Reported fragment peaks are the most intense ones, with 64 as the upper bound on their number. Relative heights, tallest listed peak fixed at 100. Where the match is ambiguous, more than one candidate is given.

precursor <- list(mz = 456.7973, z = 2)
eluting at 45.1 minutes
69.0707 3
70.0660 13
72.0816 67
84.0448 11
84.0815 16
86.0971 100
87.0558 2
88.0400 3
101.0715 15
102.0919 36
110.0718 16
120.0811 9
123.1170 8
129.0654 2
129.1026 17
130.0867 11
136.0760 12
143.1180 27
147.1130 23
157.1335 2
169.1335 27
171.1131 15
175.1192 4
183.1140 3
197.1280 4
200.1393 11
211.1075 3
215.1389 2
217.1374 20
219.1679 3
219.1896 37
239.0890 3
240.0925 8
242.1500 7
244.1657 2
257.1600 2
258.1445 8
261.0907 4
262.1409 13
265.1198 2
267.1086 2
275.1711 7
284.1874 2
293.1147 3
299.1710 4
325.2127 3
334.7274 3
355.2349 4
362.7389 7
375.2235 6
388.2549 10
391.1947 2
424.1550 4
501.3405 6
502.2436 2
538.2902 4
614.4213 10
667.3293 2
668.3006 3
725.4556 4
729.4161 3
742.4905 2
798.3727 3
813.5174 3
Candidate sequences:
#1 VAQLLLQK [confident]
Modified residues: none | Calculated mass: 911.5804 Da | Share of listed intensity explained: 55% | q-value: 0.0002 | Protein's organism: Drosophila melanogaster | Observed mass: 911.580 Da
Annotation: immonium V = 72.0816, immonium Q-NH3 = 84.0448, immonium K-NH3 = 84.0815, immonium L/I = 86.0971, immonium Q = 101.0715, y1-H2O = 129.1026, y1-NH3 = 130.0867, a2 = 143.1180, y1 = 147.1130, b2 = 171.1131, int. QL = 242.1500, y2-H2O = 257.1600, y2-NH3 = 258.1445, y2 = 275.1711, b3 = 299.1710, int. QLL = 355.2349, y3 = 388.2549, y4 = 501.3405, y5 = 614.4213, y6-NH3 = 725.4556, y6 = 742.4905, y7 = 813.5174

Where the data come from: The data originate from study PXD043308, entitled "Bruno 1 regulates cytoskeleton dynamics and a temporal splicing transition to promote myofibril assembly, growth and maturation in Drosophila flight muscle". Taxonomy: Drosophila melanogaster. The protease here was trypsin. Run on Q Exactive HF, fragmented with HCD.